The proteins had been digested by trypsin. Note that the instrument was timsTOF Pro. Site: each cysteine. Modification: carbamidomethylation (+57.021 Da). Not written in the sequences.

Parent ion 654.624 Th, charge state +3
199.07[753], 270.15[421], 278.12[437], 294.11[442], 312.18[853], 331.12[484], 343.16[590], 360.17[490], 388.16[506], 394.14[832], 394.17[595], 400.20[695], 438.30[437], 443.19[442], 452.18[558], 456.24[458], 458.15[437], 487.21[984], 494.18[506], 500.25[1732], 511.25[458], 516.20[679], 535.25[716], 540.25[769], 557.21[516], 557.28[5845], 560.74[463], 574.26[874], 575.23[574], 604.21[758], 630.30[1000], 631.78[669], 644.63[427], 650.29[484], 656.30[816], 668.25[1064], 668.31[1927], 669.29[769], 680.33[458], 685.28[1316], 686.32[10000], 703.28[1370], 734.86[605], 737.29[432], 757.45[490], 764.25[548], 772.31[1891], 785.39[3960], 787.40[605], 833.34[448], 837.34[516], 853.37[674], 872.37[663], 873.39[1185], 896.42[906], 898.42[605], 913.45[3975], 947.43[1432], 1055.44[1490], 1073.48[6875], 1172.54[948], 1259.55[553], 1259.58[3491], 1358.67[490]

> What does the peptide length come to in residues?
Its length is 18 residues.

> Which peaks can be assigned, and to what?
199.07 = b2-H2O, 312.18 = y2, 331.12 = int SDQ, 343.16 = int DQV, 388.16 = int VCQ, 458.15 = b5-H2O, 500.25 = y4, 540.25 = y5-NH3, 557.28 = y5, 604.21 = b6, 630.30 = y11^2, 668.31 = y6-H2O, 669.29 = y6-NH3, 685.28 = b7-H2O, 686.32 = y6, 703.28 = b7, 734.86 = y13-H2O^2, 772.31 = b8-H2O, 785.39 = y7, 872.37 = b9-NH3, 873.39 = y16^2, 896.42 = y8-NH3, 913.45 = y8, 1073.48 = y9, 1172.54 = y10, 1259.58 = y11, 1358.67 = y12

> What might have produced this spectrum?
DTGSDQVSVCQVEGSTHR (0.99)

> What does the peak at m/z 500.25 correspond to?
m/z 500.25 = y4; the last 4 residues (STHR), charge 1+.

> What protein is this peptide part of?
Uncharacterized protein (GSONMT00069052001, A0A060WFP1, Oncorhynchus mykiss), residues 1284 to 1301; number of other genes with the same peptide: 3.

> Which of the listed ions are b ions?
b6 and b7.